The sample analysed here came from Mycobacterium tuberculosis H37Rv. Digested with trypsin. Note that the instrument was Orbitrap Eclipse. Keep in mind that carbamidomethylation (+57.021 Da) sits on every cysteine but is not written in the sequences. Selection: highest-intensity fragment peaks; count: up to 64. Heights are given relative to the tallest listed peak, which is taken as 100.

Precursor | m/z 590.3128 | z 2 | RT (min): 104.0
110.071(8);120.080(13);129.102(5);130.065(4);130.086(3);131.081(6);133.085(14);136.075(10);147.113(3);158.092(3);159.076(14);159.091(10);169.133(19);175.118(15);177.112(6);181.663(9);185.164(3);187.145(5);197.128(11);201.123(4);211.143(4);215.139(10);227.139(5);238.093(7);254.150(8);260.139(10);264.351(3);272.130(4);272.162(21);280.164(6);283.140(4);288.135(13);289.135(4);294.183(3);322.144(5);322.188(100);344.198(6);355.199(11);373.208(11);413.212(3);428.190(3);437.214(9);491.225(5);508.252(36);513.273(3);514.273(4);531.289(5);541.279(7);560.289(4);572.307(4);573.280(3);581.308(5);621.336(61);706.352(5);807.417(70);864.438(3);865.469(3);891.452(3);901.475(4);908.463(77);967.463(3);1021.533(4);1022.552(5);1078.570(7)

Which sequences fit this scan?
TGLTWLADFR, probability 0.99

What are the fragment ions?
175.118	y1 +R
322.188	y2 +F
437.214	y3 +D
508.252	y4 +A
621.336	y5 +L
807.417	y6 +W
908.463	y7 +T
1078.570	y9 +GL
159.076	b2 +TG
272.162	b3 +L
373.208	b4 +T
158.092	y1-NH3
491.225	y4-NH3
254.150	b3-H2O
355.199	b4-H2O
541.279	b5-H2O
131.081	a2
581.308	precursor-H2O(2+)
187.145	internal-LT-CO
197.128	internal-LT-H2O
215.139	internal-LT
260.139	internal-TW-CO
288.135	internal-TW
120.080	imm F
159.091	imm W

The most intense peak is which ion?
The signal at m/z 322.188 corresponds to y2, namely the last 2 residues (FR), charge 1+.